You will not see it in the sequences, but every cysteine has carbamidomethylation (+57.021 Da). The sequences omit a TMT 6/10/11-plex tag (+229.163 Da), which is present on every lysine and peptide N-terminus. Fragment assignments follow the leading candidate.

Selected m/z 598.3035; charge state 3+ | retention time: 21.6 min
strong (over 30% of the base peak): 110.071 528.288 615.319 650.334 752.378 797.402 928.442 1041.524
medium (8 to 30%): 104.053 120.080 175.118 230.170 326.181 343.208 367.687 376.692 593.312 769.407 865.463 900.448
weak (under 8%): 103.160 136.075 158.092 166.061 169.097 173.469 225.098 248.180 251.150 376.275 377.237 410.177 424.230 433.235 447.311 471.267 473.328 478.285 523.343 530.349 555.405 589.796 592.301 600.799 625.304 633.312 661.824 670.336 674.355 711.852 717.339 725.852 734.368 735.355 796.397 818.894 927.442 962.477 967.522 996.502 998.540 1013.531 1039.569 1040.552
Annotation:
- y1, 175.118
- y3, 343.208
- y4, 471.267
- y5, 528.288
- y6, 615.319
- y7, 752.378
- y7 2+, 376.692
- y8, 865.463
- y8 2+, 433.235
- y9, 996.502
- y11 2+, 600.799
- b1, 377.237
- b2, 478.285
- b3, 593.312
- b4, 650.334
- b5, 797.402
- b6, 928.442
- b7, 1041.524
- b8 2+, 589.796
- b9 2+, 633.312
- b10 2+, 661.824
- b11 2+, 725.852
- y1-NH3, 158.092
- y3-NH3, 326.181
- y7-H2O, 734.368
- y7-NH3, 735.355
- y7-H2O 2+, 367.687
- y8-H2O 2+, 424.230
- b11-NH3 2+, 717.339
- a5, 769.407
- a6, 900.448
- a7, 1013.531
- prec-H2O 3+, 592.301
- PA internal, 169.097
- HS internal, 225.098
- IH internal, 251.150
- HSGQ internal, 410.177
- immonium M, 104.053
- immonium H, 110.071
- immonium F, 120.080
- cleaved tag, 230.170
Suggested sequence: FTDGFMIHSGQPAR
Probability correct: 99%
Mods: only the fixed ones
Formula: C77[13C]4H122N21[15N]O22S
Matched intensity: 92%
Protein match: 40S ribosomal protein S3 (CTHT_0026360, G0S6I7)
Taxon: Chaetomium thermophilum
Neutral mass: 1791.889 Da
Residues whose order the peaks leave open: P12-A13

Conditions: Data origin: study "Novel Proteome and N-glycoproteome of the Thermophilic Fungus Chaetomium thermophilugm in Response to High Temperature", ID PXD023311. This one is from Thermochaetoides thermophila. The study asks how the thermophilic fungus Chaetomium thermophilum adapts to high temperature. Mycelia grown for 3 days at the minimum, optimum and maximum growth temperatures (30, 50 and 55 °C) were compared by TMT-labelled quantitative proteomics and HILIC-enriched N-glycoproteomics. The sample: strain: CGMCC 3.17990; material: mycelium; medium: CCM medium; time: 3 days growth; temperature: 30, 50 and 55 °C mixed in one TMT set; fraction: 17. Digestion of the proteins employed trypsin. Peptides were fragmented with HCD and the spectra were recorded on Q Exactive Plus.